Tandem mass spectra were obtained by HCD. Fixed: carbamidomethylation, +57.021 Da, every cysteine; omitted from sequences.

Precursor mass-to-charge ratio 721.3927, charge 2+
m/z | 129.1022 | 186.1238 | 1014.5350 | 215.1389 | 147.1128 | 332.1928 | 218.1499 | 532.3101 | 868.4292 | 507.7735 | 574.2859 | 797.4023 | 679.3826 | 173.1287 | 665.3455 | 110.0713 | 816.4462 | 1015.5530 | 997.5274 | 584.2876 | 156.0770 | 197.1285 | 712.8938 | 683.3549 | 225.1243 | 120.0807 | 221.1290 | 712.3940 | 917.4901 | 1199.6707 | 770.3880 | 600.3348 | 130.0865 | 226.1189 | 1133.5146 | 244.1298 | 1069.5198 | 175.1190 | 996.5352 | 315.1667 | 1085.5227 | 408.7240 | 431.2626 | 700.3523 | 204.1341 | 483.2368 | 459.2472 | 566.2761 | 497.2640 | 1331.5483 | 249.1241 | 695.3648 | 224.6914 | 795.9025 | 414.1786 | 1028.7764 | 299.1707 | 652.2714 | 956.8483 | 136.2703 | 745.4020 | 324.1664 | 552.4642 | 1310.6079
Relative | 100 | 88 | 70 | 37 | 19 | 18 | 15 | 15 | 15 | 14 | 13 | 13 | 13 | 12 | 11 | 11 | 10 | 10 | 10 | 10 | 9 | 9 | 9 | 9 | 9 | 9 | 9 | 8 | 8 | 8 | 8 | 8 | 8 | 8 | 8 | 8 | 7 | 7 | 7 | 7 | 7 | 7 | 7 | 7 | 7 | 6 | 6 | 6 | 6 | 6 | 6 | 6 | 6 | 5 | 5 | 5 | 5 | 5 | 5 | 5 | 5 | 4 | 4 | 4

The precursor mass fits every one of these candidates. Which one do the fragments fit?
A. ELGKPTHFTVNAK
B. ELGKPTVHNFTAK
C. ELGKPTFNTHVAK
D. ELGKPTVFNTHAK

A fits best.

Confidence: confident
Peak annotations: 110.0713 [imm H] | 120.0807 [imm F] | 129.1022 [y1-H2O] | 130.0865 [y1-NH3] | 147.1128 [y1] | 186.1238 [GK internal] | 215.1389 [a2] | 218.1499 [y2] | 221.1290 [FT-CO internal] | 225.1243 [b2-H2O] | 249.1241 [FT internal] | 315.1667 [y3-NH3] | 332.1928 [y3] | 408.7240 [y7++] | 431.2626 [y4] | 459.2472 [y8++] | 483.2368 [PTHF internal] | 497.2640 [b9-H2O++] | 507.7735 [y9++] | 532.3101 [y5] | 584.2876 [PTHFT internal] | 600.3348 [y11++] | 679.3826 [y6] | 683.3549 [PTHFTV internal] | 712.3940 [precursor-H2O++] | 712.8938 [precursor-NH3++] | 745.4020 [b7-H2O] | 816.4462 [y7] | 917.4901 [y8] | 996.5352 [y9-H2O] | 997.5274 [y9-NH3] | 1014.5350 [y9] | 1199.6707 [y11]